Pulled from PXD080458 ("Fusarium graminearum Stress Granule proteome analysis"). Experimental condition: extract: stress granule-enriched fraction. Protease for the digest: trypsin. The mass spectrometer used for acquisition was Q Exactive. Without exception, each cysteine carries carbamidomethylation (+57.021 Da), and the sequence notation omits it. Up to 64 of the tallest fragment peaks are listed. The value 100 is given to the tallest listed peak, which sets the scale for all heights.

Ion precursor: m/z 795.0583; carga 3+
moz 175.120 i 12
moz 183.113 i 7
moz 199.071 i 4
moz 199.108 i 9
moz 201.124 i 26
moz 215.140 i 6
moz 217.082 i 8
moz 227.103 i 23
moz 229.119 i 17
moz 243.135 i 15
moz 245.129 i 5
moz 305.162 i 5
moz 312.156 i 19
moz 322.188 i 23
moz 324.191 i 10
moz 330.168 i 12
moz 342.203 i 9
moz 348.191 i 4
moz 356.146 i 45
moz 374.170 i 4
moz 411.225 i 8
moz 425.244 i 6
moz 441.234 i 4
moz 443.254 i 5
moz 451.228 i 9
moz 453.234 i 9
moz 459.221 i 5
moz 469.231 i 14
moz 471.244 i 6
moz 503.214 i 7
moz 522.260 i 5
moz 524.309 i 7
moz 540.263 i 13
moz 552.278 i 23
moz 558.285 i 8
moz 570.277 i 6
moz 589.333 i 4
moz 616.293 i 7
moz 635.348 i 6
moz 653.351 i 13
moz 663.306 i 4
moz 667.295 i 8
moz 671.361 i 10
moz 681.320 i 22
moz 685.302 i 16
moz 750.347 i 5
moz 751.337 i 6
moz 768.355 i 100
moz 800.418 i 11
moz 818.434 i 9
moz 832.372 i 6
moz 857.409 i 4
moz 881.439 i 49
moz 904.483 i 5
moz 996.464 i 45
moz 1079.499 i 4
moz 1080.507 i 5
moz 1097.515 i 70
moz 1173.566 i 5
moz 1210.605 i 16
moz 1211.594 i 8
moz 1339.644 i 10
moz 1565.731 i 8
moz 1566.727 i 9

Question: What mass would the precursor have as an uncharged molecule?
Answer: Applying (m/z − 1.00728) × 3 yields 2382.153 Da.

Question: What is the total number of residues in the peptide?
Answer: Length: 20 residues.

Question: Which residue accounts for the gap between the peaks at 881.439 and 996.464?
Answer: The two peaks differ by 115.025; this matches aspartate (D), residue mass 115.027.

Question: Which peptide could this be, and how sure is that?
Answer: EVLESIFPEEITDISETEFR - firm, 99%

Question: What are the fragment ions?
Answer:
768.355 y6
1097.515 y9
881.439 y7
356.146 internal PEE
996.464 y8
201.124 a2
227.103 internal PE
552.278 y4
322.188 y2
681.320 y5
312.156 internal LES-H2O
229.119 b2
1210.605 y10
685.302 internal PEEITD
243.135 internal LE
469.231 internal PEEI
540.263 b5-H2O
653.351 b6-H2O
330.168 internal LES
175.120 y1
800.418 b7-H2O
1339.644 y11
324.191 b3-H2O
671.361 b6
818.434 b7
342.203 b3
199.108 internal PE-CO
451.228 y3
1566.727 y13+i
453.234 b4-H2O
558.285 b5
1565.731 y13
217.082 internal ES
503.214 internal FPEE
471.244 b4
751.337 y6-NH3
215.140 internal IT
570.277 internal PEEIT
305.162 y2-NH3
1080.507 y9-H2O+i
750.347 y6-H2O
245.129 internal FP
1173.566 b10
443.254 a4
1079.499 y9-H2O
374.170 internal FPE
199.071 internal ES-H2O
348.191 internal SIF
663.306 y5-H2O

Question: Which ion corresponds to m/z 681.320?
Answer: mz=681.320; ion=y5; description=the last 5 residues (ETEFR), charge 1+